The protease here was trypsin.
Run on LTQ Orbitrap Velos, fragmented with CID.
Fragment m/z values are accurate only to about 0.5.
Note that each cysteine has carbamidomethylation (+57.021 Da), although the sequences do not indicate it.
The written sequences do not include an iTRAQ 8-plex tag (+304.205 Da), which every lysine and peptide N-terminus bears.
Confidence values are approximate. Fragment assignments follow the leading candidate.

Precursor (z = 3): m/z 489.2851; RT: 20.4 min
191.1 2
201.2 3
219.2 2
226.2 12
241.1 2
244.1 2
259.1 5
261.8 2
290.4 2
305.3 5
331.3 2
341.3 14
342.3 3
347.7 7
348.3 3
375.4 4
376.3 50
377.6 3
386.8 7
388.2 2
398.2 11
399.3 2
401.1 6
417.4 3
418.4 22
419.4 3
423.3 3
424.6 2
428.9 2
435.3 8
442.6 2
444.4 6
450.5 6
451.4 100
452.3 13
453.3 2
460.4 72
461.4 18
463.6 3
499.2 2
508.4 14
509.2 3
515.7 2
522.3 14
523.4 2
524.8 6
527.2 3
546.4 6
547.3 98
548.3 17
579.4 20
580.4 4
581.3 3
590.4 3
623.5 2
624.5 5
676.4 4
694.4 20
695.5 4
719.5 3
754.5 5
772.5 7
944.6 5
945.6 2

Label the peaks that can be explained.
451.4 -> y1; 226.2 -> y1^2; 522.3 -> y2; 579.4 -> y3; 694.4 -> y4; 347.7 -> y4^2; 460.4 -> y6^2; 524.8 -> y7^2; 418.4 -> b1; 547.3 -> b2; 772.5 -> b4; 386.8 -> b4^2; 444.4 -> b5^2; 944.6 -> b6; 508.4 -> b7^2; 676.4 -> y4-H2O; 754.5 -> b4-H2O; 419.4 -> b1+i; 452.3 -> y1+i; 523.4 -> y2+i; 548.3 -> b2+i; 580.4 -> y3+i; 695.5 -> y4+i; 945.6 -> b6+i

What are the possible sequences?
LEPQDGAK (confidence 99%)

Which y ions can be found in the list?
y1, y2, y3, y4, y6 and y7.

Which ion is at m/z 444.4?
m/z 444.4 represents b5^2, namely the first 5 residues (LEPQD), charge 2+.

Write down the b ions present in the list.
b1, b2, b4, b5, b6 and b7.

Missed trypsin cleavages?
It has none.